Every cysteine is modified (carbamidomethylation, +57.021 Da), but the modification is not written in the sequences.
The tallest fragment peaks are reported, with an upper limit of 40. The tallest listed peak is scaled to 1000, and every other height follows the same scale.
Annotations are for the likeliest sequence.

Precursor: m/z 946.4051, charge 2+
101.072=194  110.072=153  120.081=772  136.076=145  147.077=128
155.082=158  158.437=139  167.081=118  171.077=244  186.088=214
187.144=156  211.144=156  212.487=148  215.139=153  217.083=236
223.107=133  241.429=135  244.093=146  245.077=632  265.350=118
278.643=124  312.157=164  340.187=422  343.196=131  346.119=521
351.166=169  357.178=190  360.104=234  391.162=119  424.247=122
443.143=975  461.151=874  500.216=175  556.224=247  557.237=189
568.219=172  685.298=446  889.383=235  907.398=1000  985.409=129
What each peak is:
223.107  y2
351.166  y3
568.219  y5
907.398  y8
245.077  b2
360.104  b3
461.151  b4
985.409  b9
391.162  y4-NH3
889.383  y8-H2O
443.143  b4-H2O
556.224  b5-H2O
217.083  a2
186.088  int GQ
187.144  int TL-CO
211.144  int PL
215.139  int TL
244.093  int QD
340.187  int PLE
343.196  int TLQ
346.119  int CGQ
357.178  int LQD
500.216  int PLEC
557.237  int PLECG
685.298  int PLECGQ
101.072  imm Q
120.081  imm F
Potential peptides:
#1 DEDTLQDPAPLECGQGF [90%]
Modifications: only the fixed ones
Elemental formula: C79H118N20O32S
Calculated mass: 1890.7942 Da
Precursor mass error: +0.8 ppm
Explained intensity: 83%
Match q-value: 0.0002
Measured neutral mass: 1890.796 Da
Specificity: one end was not made by the enzyme

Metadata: The sample was prepared from Homo sapiens. Conditions of this sample: material: brain microvessels; extract: tryptic peptides (FASP). Peptides were generated by digestion with trypsin. Acquired on Q Exactive HF with HCD.